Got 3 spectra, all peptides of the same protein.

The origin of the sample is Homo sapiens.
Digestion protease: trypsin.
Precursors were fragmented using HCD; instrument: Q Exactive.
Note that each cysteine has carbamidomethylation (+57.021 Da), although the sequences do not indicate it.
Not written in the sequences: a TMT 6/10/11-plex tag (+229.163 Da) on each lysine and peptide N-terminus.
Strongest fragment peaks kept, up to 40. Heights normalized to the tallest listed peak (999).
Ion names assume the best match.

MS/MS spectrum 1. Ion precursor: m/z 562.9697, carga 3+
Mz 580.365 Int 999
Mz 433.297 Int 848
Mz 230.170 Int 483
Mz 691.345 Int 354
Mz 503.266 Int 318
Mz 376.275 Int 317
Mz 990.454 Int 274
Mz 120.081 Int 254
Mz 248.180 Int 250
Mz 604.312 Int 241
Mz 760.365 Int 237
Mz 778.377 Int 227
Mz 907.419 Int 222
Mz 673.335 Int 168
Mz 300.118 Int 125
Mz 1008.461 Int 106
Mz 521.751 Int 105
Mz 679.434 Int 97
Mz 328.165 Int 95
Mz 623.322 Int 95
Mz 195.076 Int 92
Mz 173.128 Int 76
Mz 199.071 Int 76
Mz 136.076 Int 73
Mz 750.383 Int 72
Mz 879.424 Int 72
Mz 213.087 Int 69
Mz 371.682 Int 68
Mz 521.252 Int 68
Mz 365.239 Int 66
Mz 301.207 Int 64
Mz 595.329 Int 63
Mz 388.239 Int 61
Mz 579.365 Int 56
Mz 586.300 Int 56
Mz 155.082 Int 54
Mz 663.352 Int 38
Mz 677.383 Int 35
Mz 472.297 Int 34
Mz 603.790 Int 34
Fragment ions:
mz,ion
120.081,Imm-F
230.170,intact tag
301.207,b1
376.275,y1
388.239,b2
433.297,y2
503.266,b3
580.365,y3
586.300,b4-H2O
604.312,b4
663.352,a5
673.335,b5-H2O
679.434,y4
691.345,b5
750.383,a6
760.365,b6-H2O
778.377,b6
879.424,a7
907.419,b7
990.454,b8-H2O
1008.461,b8
Match: ASDTSSETVFGK (confidence 99%)

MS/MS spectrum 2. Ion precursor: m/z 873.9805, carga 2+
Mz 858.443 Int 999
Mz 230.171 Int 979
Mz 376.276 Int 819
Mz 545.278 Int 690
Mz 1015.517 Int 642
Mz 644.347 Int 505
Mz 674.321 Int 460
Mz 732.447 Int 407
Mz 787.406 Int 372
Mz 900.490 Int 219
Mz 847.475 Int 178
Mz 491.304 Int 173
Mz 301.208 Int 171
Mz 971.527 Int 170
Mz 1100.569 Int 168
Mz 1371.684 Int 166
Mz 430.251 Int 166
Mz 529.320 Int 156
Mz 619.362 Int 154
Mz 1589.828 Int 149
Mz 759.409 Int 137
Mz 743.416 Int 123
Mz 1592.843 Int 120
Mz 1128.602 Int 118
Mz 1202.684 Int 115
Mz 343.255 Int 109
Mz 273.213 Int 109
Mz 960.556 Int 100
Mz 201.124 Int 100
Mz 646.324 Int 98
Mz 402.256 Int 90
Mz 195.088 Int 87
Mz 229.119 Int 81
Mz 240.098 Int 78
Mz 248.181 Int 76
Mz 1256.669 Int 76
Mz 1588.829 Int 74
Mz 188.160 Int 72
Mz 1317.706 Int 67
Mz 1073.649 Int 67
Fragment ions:
mz,ion
201.124,internal LD-CO
229.119,internal LD
230.171,intact tag
273.213,a1
301.208,b1
376.276,y1
402.256,a2
430.251,b2
491.304,y2
545.278,b3
619.362,y3
646.324,a4
674.321,b4
732.447,y4
759.409,a5
787.406,b5
847.475,y5
900.490,b6
960.556,y6
1015.517,b7
1073.649,y7
1128.602,b8
1202.684,y8
1256.669,b9
1317.706,y9
1371.684,b10
Match: AEDELLDLQDK (confidence 99%)

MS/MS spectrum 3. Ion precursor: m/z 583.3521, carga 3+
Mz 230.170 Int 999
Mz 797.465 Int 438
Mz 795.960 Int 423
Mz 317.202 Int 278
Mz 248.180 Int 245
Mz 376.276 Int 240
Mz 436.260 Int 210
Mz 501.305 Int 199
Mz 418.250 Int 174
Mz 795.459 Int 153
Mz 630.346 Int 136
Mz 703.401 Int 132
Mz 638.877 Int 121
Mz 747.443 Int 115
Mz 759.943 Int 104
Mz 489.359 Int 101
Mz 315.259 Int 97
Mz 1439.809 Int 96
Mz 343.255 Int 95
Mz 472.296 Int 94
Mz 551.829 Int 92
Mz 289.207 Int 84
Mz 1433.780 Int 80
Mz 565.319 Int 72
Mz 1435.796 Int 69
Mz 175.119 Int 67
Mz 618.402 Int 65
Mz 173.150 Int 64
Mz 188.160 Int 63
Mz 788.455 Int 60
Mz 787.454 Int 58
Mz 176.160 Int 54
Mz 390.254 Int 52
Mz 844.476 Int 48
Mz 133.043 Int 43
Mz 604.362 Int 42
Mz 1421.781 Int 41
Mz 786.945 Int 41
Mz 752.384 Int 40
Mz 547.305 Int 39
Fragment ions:
mz,ion
230.170,intact tag
315.259,a1
343.255,b1
376.276,y1
472.296,b2
489.359,y2
501.305,b5++
618.402,y3
630.346,b7++
638.877,y7++
703.401,y8++
747.443,y4
Match: IEGKDEEIK (confidence 99%)

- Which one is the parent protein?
  Leucine zipper protein 1 (LUZP1, Q86V48).

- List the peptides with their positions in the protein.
  AEDELLDLQDK (40-50), IEGKDEEIK (75-83), ASDTSSETVFGK (530-541).

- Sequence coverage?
  32 of 1076 residues covered (3%).